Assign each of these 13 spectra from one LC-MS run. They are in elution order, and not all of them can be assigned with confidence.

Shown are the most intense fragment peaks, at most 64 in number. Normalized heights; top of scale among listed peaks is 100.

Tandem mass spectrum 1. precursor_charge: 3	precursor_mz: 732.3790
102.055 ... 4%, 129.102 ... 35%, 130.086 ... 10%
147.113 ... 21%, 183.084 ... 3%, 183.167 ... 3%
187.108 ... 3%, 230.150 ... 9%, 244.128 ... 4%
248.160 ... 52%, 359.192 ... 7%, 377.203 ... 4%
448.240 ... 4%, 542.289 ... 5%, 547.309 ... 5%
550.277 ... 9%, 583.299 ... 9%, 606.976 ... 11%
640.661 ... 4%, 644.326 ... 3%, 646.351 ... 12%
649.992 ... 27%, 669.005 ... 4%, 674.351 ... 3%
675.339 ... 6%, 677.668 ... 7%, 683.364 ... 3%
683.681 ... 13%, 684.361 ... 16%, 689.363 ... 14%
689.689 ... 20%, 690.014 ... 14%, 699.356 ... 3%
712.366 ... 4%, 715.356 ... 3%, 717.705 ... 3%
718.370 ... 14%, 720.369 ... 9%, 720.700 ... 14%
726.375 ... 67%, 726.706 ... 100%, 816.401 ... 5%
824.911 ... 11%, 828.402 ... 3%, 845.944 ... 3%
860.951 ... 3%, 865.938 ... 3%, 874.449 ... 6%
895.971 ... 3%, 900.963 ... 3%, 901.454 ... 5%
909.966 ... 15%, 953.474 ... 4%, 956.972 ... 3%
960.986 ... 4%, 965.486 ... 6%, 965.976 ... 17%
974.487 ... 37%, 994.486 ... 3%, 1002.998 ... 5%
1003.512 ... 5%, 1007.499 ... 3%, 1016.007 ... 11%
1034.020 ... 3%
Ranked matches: no confident match
Observed mass: 2194.115 Da

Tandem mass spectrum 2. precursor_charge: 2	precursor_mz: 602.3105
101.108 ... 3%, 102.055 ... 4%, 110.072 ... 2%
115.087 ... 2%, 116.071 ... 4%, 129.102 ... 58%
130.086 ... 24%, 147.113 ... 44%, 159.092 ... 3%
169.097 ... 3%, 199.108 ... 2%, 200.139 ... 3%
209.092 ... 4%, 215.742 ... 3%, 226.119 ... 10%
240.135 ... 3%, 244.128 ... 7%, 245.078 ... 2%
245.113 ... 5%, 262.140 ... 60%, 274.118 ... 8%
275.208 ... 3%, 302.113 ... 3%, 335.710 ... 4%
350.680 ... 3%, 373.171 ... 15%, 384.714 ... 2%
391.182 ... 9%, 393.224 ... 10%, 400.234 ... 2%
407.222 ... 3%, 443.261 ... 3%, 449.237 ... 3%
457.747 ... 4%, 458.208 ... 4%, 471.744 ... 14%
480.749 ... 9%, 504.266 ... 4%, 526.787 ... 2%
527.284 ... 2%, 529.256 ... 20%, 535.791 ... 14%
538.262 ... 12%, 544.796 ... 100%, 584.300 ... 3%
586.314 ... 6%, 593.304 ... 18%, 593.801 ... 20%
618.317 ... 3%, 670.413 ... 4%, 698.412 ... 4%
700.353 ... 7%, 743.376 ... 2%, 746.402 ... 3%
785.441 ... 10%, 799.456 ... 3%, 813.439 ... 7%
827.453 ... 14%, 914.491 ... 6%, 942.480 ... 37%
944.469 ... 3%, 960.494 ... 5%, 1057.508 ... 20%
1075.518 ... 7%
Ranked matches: {"DWRKNIEDK": "99%"}
Chemical formula: C52H82N16O17
Mass error: +1.7 ppm
Observed mass: 1202.606 Da
Residues whose order the peaks leave open: none
Ions assigned:
  101.108 immonium K
  102.055 immonium E
  129.102 y_1-H2O+
  130.086 y_1-NH3+
  147.113 y_1+
  159.092 immonium W
  244.128 y_2-H2O+
  245.078 internal-ED
  245.113 y_2-NH3+
  262.140 y_2+
  274.118 a_2+
  302.113 b_2+
  350.680 b_5++
  373.171 y_3-H2O+
  391.182 y_3+
  407.222 b_6++
  471.744 b_7++
  504.266 y_4+
  529.256 b_8++
  535.791 y_8-H2O++
  544.796 y_8++
  586.314 b_4+
  593.304 prec-H2O++
  593.801 prec-NH3++
  700.353 b_5+
  746.402 y_6+
  785.441 a_6+
  813.439 b_6+
  942.480 b_7+
  1057.508 b_8+

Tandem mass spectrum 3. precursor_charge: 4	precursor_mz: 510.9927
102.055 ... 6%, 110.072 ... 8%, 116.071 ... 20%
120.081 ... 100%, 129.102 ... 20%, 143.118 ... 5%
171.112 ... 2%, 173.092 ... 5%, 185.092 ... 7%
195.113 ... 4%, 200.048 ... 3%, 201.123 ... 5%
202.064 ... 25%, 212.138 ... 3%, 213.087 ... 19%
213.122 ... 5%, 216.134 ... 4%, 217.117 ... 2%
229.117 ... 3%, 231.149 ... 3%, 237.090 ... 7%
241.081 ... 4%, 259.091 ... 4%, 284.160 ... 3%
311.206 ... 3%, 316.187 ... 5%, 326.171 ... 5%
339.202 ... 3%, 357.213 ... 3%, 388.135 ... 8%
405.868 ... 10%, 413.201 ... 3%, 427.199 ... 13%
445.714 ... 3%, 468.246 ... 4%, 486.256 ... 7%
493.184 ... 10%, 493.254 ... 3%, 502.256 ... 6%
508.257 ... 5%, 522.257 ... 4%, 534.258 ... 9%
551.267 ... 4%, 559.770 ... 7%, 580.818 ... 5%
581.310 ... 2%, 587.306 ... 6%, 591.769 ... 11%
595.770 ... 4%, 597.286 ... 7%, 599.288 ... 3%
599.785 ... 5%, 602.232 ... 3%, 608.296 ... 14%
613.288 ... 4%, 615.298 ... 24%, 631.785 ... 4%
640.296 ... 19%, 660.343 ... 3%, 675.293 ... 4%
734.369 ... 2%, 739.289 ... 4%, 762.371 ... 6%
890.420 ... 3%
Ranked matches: {"KVEEEFPDLSKHNNHM(+15.99)A": "99%"}
Chemical formula: C87H133N25O30S
Mass error: +2.3 ppm
Observed mass: 2039.942 Da
Residues whose order the peaks leave open: K1-E3, L9-K11, N13-H15, M16-A17
Ions assigned:
  102.055 immonium E
  110.072 immonium H
  120.081 immonium F
  173.092 y_2-CH4SO+
  185.092 internal-PD-CO
  201.123 internal-LS
  213.087 internal-PD
  216.134 internal-SK
  229.117 internal-VE
  237.090 y_2+
  241.081 internal-EE-H2O
  259.091 internal-EE
  326.171 internal-PDL
  339.202 b_3-H2O+
  357.213 b_3+
  388.135 internal-EEE
  413.201 internal-PDLS
  427.199 y_11+++
  468.246 b_4-H2O+
  486.256 b_4+
  502.256 y_9-CH4SO++
  534.258 y_9++
  559.770 y_10-CH4SO++
  587.306 a_5+
  591.769 y_10++
  597.286 b_5-H2O+
  602.232 y_5+
  608.296 y_11-CH4SO++
  615.298 b_5+
  631.785 y_11-NH3++
  640.296 y_11++
  675.293 y_6-CH4SO+
  734.369 a_6+
  739.289 y_6+
  762.371 b_6+
  890.420 y_8-CH4SO+

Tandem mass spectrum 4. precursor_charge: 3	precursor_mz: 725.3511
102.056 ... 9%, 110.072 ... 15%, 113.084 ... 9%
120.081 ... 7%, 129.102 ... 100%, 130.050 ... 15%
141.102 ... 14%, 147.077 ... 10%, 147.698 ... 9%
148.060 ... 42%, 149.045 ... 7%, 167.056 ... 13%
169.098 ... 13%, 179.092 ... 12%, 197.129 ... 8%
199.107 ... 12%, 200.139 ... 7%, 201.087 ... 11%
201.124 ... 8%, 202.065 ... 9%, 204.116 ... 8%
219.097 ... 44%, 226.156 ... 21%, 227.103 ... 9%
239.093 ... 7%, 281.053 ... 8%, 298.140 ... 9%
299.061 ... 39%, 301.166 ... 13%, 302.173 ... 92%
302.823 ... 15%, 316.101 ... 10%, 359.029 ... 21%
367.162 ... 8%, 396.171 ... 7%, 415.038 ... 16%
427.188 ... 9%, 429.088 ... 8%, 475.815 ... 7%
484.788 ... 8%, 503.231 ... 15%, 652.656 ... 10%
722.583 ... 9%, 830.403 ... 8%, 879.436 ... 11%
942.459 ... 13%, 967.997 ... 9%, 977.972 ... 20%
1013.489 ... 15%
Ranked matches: no peptide assigned
Observed mass: 2173.031 Da

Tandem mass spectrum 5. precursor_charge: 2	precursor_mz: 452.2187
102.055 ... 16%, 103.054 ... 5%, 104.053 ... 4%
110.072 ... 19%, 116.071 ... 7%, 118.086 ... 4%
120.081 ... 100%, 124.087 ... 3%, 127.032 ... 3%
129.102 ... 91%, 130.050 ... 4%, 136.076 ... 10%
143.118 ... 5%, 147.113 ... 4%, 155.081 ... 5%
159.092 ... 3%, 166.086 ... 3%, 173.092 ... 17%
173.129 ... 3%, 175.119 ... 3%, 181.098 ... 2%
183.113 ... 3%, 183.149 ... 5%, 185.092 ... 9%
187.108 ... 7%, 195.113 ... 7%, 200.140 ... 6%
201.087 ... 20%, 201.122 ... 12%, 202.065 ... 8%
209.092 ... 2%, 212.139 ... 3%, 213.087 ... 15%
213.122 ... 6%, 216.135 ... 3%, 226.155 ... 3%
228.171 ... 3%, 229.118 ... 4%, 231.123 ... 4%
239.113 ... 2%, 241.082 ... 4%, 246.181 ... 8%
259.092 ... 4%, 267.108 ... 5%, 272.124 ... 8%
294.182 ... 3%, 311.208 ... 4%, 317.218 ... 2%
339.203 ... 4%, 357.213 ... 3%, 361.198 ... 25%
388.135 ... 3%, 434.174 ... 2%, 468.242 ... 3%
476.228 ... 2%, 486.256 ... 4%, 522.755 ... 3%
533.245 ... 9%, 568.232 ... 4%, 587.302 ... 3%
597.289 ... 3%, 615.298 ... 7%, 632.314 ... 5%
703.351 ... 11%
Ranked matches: {"AEAVGDWR": "95%"}
Chemical formula: C39H58N12O13
Mass error: -2.0 ppm
Observed mass: 902.423 Da
Residues whose order the peaks leave open: A1-E2
Ions assigned:
  102.055 immonium E
  159.092 immonium W
  173.092 a_2+
  175.119 y_1+
  201.087 b_2+
  272.124 b_3+
  361.198 y_2+
  476.228 y_3+
  533.245 y_4+
  632.314 y_5+
  703.351 y_6+
Likely also present: KVEEEFPDLSKHNNHMAKV (5+, m/z 451.23): y_1+ 118.086, b_2+ 228.171, y_2+ 246.181, y_3+ 317.218, b_3+ 357.213, b_4+ 486.256, b_5+ 615.298

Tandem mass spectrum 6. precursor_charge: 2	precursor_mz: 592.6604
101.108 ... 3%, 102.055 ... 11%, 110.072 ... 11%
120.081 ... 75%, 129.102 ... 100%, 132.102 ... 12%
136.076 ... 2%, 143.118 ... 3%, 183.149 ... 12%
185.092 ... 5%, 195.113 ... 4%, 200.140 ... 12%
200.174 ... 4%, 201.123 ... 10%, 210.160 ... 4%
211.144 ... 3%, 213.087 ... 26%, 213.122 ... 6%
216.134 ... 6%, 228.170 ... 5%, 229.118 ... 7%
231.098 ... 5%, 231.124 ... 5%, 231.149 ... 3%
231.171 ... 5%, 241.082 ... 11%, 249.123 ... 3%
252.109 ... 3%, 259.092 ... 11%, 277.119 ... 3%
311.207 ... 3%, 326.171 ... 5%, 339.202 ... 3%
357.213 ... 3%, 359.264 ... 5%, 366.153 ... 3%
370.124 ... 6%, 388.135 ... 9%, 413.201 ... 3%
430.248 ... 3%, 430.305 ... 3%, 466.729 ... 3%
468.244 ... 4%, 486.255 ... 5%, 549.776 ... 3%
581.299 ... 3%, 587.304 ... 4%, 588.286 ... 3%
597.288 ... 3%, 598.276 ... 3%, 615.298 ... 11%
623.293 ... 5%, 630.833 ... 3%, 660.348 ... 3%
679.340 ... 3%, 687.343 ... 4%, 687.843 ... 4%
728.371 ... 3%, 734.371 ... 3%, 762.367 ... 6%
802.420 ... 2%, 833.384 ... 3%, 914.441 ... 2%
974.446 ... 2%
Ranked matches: unidentified
Observed mass: 1183.306 Da
Some peaks fit a peptide that may have been co-isolated: KVEEEFPDLSKHNNHMAKVL (4+, m/z 592.06): y_1+ 132.102, b_2+ 228.170, y_2+ 231.171, b_3+ 357.213, y_3+ 359.264, y_4+ 430.305, b_4+ 486.255, b_5+ 615.298, b_6+ 762.367, b_8+ 974.446

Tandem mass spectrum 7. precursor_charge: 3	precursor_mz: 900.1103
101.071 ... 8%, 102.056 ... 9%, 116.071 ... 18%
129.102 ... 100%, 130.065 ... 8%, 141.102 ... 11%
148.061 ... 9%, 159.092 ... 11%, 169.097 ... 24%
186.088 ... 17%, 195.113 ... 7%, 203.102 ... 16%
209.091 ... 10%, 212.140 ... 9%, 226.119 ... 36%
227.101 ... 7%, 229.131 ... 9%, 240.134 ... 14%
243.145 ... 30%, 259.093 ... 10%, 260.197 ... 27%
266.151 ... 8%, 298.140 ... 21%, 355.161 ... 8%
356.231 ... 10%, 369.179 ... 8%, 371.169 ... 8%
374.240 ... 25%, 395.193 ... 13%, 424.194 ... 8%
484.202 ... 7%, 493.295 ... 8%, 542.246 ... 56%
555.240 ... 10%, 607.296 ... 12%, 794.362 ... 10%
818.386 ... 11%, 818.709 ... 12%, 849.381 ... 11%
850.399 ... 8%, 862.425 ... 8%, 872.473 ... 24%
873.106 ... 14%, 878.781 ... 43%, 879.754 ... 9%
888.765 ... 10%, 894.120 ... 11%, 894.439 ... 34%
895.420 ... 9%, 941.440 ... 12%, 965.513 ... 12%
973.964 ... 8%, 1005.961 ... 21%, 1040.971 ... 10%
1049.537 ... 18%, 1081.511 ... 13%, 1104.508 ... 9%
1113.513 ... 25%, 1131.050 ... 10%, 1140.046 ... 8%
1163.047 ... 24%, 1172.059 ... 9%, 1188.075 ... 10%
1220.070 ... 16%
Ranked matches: {"KVQHEM(+15.99)EEAQERADIAESQVNKL": "90%"}
Chemical formula: C111H184N34O42S
Mass error: +2.3 ppm
Observed mass: 2697.309 Da
Residues whose order the peaks leave open: K1-Q3, E5-D14, I15-A16, S18-Q19, K22-L23
Ions assigned:
  101.071 immonium Q
  102.056 immonium E
  260.197 y_2+
  356.231 b_3+
  374.240 y_3+
  493.295 b_4+
  849.381 b_14++
  878.781 prec-CH4SO+++
  894.120 prec-H2O+++
  894.439 prec-NH3+++
  941.440 b_16++
  1005.961 b_17++
  1040.971 b_18-NH3++
  1104.508 b_19-H2O++
  1113.513 b_19++
  1140.046 y_20-CH4SO++
  1163.047 b_20++
  1172.059 y_20++
  1220.070 b_21++

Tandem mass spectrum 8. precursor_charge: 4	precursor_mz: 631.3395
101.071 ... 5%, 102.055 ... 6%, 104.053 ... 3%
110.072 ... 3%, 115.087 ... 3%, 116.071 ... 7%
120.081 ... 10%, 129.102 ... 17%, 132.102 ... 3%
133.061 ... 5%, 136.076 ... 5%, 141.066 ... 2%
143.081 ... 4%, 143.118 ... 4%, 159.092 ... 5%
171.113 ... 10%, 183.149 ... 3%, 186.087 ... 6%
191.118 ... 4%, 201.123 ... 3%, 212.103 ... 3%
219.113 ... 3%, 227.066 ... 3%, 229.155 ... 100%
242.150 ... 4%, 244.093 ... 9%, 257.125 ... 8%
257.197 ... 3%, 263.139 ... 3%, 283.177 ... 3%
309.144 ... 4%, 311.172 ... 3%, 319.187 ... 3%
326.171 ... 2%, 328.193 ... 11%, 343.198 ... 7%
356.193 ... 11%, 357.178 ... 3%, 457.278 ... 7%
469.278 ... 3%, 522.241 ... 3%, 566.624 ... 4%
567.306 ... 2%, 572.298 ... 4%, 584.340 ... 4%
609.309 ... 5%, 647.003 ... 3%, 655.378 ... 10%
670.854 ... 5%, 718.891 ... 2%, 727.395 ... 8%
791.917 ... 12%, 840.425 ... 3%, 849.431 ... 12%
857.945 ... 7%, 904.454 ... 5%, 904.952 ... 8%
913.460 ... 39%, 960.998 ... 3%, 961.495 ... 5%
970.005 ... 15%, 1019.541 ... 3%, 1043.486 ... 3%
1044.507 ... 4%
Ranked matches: {"KKAEPTPGKMQGSLEDQIVAANPL": "99%"}
Chemical formula: C109H184N30O36S
Mass error: +3.1 ppm
Observed mass: 2521.329 Da
Residues whose order the peaks leave open: A3-E4, P5-T6, P7-K9, M10-S13
Ions assigned:
  101.071 immonium Q
  102.055 immonium E
  104.053 immonium M
  115.087 internal-AA-CO
  129.102 b_2++
  132.102 y_1+
  143.081 internal-AA
  143.118 internal-VA-CO
  171.113 internal-VA
  186.087 internal-QG
  201.123 internal-SL
  212.103 internal-NP
  229.155 y_2+
  242.150 internal-QI
  244.093 internal-DQ
  257.125 internal-AAN
  257.197 b_2+
  283.177 internal-PGK
  319.187 b_6-H2O++
  326.171 y_3-NH3+
  328.193 b_6++
  343.198 y_3+
  356.193 internal-VAAN
  357.178 internal-DQI
  457.278 b_4+
  469.278 b_9++
  566.624 b_16+++
  584.340 y_6+
  609.309 b_17+++
  647.003 b_18+++
  655.378 b_6+
  670.854 b_13++
  727.395 b_14++
  791.917 b_15++
  840.425 b_16-H2O++
  849.431 b_16++
  904.454 b_17-H2O++
  904.952 b_17-NH3++
  913.460 b_17++
  960.998 b_18-H2O++
  961.495 b_18-NH3++
  970.005 b_18++
  1019.541 b_19++

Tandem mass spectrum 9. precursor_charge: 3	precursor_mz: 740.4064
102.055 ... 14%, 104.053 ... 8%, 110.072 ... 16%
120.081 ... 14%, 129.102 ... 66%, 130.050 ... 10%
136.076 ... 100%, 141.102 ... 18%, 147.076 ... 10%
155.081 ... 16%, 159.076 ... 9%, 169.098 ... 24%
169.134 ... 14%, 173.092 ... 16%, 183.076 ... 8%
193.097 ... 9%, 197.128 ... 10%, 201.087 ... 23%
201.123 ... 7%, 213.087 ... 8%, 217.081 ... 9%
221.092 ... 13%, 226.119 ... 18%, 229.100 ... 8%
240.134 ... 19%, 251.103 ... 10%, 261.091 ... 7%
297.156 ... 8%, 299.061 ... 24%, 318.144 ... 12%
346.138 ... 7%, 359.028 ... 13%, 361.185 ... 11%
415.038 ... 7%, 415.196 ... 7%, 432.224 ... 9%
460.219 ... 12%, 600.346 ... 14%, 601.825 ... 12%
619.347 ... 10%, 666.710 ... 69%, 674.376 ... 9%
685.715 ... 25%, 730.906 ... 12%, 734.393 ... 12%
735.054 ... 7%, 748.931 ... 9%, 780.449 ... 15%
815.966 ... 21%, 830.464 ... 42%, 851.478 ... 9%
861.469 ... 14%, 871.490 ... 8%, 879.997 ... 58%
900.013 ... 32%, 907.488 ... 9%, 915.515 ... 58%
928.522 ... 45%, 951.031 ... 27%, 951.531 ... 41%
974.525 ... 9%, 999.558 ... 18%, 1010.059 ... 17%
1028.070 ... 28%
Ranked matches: {"EAYGPAAVYLRKPEKERIE": "90%"}
Chemical formula: C100H159N27O30
Mass error: +10.2 ppm
Observed mass: 2218.197 Da
Residues whose order the peaks leave open: E1-A2, Y9-E14, K15-E19
Ions assigned:
  102.055 a_1+
  130.050 y_1-H2O+
  136.076 immonium Y
  173.092 a_2+
  183.076 b_2-H2O+
  201.087 b_2+
  226.119 internal-GPA
  240.134 internal-PAA
  297.156 internal-GPAA
  318.144 internal-YGP
  346.138 b_3-H2O+
  619.347 y_16+++
  674.376 y_5+
  730.906 y_11++
  734.393 prec-H2O+++
  780.449 y_12++
  815.966 y_13++
  851.478 y_14++
  900.013 y_15++
  928.522 y_16++
  1010.059 y_17++

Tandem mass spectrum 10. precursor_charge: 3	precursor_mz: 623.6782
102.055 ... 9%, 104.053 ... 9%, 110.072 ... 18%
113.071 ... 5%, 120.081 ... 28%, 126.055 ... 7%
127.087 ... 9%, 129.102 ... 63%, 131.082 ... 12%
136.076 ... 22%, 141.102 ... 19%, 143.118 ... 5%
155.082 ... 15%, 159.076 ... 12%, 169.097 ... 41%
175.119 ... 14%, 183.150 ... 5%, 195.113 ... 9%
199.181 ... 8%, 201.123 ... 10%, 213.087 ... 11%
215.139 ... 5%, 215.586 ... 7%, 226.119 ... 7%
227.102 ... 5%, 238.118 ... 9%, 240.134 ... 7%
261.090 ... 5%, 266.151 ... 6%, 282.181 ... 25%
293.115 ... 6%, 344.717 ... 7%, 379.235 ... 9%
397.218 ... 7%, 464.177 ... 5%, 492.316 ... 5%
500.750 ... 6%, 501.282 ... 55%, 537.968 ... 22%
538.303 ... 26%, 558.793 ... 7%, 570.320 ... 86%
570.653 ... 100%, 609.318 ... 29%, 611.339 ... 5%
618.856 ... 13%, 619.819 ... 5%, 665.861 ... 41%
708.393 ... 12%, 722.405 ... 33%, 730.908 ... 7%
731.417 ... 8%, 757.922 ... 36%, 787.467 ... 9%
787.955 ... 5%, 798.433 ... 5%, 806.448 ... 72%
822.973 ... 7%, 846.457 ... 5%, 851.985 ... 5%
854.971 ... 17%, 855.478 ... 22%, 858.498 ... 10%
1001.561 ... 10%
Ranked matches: not identified
Observed mass: 1868.013 Da

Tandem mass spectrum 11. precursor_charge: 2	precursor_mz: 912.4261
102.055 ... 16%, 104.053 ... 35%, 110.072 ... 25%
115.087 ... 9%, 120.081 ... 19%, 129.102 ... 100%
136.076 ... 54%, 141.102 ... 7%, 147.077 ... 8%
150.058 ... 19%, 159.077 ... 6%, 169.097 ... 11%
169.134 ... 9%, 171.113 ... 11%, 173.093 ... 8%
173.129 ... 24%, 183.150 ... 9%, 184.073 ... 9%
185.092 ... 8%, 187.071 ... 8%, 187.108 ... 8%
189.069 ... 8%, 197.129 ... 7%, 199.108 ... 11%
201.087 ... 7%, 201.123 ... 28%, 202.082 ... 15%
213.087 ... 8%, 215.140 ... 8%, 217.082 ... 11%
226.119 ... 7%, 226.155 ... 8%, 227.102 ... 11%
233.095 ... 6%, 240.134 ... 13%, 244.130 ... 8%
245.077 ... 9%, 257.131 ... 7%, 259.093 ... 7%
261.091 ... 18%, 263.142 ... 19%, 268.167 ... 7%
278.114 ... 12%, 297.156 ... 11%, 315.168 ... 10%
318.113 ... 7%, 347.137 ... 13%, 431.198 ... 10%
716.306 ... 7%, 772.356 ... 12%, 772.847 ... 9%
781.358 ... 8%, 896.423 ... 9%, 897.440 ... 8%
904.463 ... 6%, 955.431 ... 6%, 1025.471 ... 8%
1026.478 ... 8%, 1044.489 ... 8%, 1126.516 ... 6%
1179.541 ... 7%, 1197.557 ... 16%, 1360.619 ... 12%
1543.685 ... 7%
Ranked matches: {"IGMESAGIHETAYNSIM": "90%"}
Chemical formula: C77H122N20O27S2
Mass error: +8.0 ppm
Observed mass: 1822.838 Da
Residues whose order the peaks leave open: I1-G2, M3-E4, S5-H9, N14-S15
Ions assigned:
  102.055 immonium E
  104.053 immonium M
  110.072 immonium H
  136.076 immonium Y
  150.058 y_1+
  171.113 b_2+
  263.142 y_2+
  297.156 internal-NSI-H2O
  315.168 internal-NSI
  318.113 internal-GME
  431.198 b_4+
  781.358 b_15++
  896.423 b_9+
  1025.471 b_10+
  1026.478 b_10+ iso1
  1126.516 b_11+
  1179.541 b_12-H2O+
  1197.557 b_12+
  1360.619 b_13+
  1543.685 b_15-H2O+

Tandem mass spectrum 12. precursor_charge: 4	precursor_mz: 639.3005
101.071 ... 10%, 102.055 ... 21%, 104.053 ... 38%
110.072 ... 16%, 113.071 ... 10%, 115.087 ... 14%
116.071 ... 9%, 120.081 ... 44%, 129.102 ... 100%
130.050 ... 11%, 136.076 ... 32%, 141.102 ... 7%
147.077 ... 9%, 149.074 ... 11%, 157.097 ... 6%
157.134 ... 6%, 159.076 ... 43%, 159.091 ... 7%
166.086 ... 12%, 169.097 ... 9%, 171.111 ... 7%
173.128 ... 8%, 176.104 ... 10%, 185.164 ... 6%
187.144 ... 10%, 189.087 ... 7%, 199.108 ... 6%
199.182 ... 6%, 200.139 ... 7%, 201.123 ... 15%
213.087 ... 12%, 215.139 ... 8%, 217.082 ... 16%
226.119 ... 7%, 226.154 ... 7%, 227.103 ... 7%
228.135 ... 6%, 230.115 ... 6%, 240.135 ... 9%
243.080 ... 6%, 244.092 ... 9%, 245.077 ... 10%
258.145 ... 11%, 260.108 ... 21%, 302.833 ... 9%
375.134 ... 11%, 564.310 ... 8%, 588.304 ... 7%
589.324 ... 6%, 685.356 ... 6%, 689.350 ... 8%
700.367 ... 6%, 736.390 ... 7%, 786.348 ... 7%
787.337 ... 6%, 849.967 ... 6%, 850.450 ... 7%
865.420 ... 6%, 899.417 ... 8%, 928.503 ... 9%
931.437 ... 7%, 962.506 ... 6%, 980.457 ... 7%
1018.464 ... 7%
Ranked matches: not identified
Observed mass: 2553.173 Da

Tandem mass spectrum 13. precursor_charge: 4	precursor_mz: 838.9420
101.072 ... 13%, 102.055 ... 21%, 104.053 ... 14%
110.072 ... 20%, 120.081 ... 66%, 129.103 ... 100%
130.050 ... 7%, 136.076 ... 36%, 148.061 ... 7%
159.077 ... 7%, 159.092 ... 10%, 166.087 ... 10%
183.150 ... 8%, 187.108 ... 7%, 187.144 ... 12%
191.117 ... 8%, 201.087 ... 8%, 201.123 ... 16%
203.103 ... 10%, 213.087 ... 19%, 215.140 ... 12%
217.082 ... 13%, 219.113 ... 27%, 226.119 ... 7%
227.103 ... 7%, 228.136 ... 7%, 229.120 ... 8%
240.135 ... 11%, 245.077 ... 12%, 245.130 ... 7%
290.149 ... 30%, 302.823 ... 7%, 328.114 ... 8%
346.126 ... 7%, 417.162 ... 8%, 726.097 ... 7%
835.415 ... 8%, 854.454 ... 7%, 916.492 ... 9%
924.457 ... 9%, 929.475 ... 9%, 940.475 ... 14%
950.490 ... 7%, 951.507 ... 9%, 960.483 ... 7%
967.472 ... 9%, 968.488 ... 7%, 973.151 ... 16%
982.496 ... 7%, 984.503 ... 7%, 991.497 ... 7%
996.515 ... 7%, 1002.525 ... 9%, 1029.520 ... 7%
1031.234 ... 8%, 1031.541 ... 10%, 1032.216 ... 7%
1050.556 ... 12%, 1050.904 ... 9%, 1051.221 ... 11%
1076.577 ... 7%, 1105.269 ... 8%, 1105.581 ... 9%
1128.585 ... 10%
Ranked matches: no peptide assigned
Observed mass: 3351.739 Da

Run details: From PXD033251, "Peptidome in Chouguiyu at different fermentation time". The sample originates from Siniperca chuatsi. The study profiles the peptidome of Chouguiyu, a traditional fermented mandarin fish, after 0, 4 and 8 days of fermentation, with three samples per time point. It aims to identify ACE inhibitory peptides, their precursor proteins, and the microbes whose proteases may form them. Recorded for this sample: material: fermented fish (Chouguiyu); treatment: spontaneous fermentation; time: 8 days fermentation; extract: peptide extract (0.01 M HCl, ethanol deproteinised). The peptides were analyzed without enzymatic digestion. Acquisition: HCD on Q Exactive HF.